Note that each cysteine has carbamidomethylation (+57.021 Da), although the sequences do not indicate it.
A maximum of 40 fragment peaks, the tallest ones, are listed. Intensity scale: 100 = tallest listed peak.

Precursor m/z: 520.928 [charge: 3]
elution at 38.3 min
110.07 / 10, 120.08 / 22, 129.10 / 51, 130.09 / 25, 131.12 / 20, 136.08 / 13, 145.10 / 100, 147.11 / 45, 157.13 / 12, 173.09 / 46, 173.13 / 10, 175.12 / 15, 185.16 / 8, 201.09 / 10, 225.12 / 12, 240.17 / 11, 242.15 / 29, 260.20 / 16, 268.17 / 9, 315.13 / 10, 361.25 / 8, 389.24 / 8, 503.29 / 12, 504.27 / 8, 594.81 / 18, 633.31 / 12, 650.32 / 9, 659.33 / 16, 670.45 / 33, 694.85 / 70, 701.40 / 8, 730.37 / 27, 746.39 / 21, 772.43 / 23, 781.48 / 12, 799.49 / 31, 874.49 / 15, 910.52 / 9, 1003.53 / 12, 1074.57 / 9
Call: TAAENAEKIEDELK
Posterior probability: 99%
Could also be: none found
Molecular formula: C65H109N17O27
Theoretical neutral mass: 1559.7679 Da
Matched intensity: 63%
Backbone bonds with an ion: 13 of 13
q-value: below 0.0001
Neutral mass: 1559.762 Da
Order not fixed by the main ion series: none
Ions assigned: y1-H2O at 129.10, y1-NH3 at 130.09, a2 at 145.10, y1 at 147.11, b2 at 173.09, int(AE) at 201.09, y2 at 260.20, int(AEN) at 315.13, y3 at 389.24, y4 at 504.27, y10^2 at 594.81, y5 at 633.31, y11-H2O^2 at 650.32, y11^2 at 659.33, y12^2 at 694.85, y13^2 at 730.37, y6 at 746.39, y7 at 874.49, y8 at 1003.53, y9 at 1074.57

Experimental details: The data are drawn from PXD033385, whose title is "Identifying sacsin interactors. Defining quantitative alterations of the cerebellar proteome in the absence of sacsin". The study covers Homo sapiens and Mus musculus. Digest: trypsin. Fragmentation = HCD.